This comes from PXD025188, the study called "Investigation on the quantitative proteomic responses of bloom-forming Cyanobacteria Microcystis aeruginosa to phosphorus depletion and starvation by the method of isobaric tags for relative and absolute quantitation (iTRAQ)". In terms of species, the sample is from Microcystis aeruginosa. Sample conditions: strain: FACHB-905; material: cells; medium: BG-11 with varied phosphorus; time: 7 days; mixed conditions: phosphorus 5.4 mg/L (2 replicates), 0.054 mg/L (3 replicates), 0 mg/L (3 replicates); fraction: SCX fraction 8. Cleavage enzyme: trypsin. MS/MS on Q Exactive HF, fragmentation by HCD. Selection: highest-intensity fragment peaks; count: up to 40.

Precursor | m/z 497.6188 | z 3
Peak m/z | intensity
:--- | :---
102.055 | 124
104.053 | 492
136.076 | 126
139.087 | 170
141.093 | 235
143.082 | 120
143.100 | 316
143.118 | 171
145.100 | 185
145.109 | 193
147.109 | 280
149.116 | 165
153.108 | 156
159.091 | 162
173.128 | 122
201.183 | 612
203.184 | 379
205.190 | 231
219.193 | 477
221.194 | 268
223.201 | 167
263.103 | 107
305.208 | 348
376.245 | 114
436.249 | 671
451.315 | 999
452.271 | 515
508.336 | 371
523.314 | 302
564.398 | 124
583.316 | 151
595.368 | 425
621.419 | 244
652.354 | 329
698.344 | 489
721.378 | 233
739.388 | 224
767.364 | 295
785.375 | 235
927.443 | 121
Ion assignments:
immonium E: 102.055
immonium M: 104.053
whole tag: 305.208
y1: 451.315
b2: 523.314
y2: 564.398
y3: 621.419
b3: 652.354
b4-18: 721.378
b4: 739.388
b6: 927.443
Possible identities:
  (+304.21)-FAESMGLK(+304.21): firm
Modified residues: an iTRAQ 8-plex tag on the N-terminus and an iTRAQ 8-plex tag on K8
Elemental formula: C53[13C]14H111N15[15N]2O18S
Theoretical neutral mass: 1489.8424 Da
Mass error: -5.3 ppm
Bonds covered: 6 of 7
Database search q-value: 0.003
Order not shown by the fragments: F1-A2